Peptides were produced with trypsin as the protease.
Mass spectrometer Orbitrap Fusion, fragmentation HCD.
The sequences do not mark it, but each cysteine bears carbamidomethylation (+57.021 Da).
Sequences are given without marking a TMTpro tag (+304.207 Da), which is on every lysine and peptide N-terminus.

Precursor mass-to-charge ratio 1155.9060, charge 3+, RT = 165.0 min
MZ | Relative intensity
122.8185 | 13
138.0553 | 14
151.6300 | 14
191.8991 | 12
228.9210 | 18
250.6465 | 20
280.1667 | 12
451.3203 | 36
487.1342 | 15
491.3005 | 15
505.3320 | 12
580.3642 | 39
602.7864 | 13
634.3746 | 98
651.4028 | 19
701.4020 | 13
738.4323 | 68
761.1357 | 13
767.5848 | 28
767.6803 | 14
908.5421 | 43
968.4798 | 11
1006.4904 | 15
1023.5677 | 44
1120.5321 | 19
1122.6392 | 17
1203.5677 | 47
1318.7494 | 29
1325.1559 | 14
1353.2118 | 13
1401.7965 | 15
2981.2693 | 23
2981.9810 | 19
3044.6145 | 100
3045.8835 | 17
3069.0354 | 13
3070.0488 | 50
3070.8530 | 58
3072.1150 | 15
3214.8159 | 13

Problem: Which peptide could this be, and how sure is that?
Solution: SLEPCDNT[Phospho]PIIDNIT[Phospho]PVVDGISAEK [99%]

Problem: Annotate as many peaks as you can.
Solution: 451.3203: y1, 505.3320: b2, 580.3642: y2, 634.3746: b3, 651.4028: y3, 701.4020: y11-H3PO4++, 738.4323: y4, 908.5421: y6, 1006.4904: b6, 1023.5677: y7, 1120.5321: b7, 1122.6392: y8, 1203.5677: b8-H3PO4, 1318.7494: y10, 1401.7965: y11-H3PO4

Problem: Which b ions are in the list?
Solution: b2, b3, b6 and b7.